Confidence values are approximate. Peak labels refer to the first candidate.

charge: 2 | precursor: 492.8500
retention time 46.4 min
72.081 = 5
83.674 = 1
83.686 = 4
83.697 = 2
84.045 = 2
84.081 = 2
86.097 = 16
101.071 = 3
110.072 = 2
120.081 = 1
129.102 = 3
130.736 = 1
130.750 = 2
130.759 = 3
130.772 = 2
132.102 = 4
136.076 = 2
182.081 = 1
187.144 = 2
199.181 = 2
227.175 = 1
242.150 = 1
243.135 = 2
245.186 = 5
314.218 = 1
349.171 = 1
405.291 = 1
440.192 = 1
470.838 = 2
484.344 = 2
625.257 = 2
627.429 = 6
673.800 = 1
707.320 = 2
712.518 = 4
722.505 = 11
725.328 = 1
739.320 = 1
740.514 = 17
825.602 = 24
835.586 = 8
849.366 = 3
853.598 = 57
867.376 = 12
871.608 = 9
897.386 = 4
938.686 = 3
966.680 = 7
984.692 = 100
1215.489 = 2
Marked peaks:
y1 +L 132.102
y2 +I 245.186
b5 627.429
b5++ 314.218
b6 +L 740.514
b7 +I 853.598
y2-H2O 227.175
b6-H2O 722.505
b7-H2O 835.586
a2 187.144
a6 712.518
a7 825.602
parent 984.692
imm K-NH3 84.081
imm L/I 86.097
Suggested sequence: TLRKKLIL (90%)
PTMs: none
Elemental formula: C46H89N13O10
Theoretical neutral mass: 983.6855 Da

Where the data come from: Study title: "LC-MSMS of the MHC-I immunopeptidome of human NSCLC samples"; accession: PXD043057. Source organism: Homo sapiens. Experimental condition: material: lung tumor tissue; clinical group: non-small cell lung carcinoma; extract: MHC class I immunoprecipitation (W6/32), eluted peptides. A protease was not used on the sample before the peptides were measured. Recorded on orbitrap.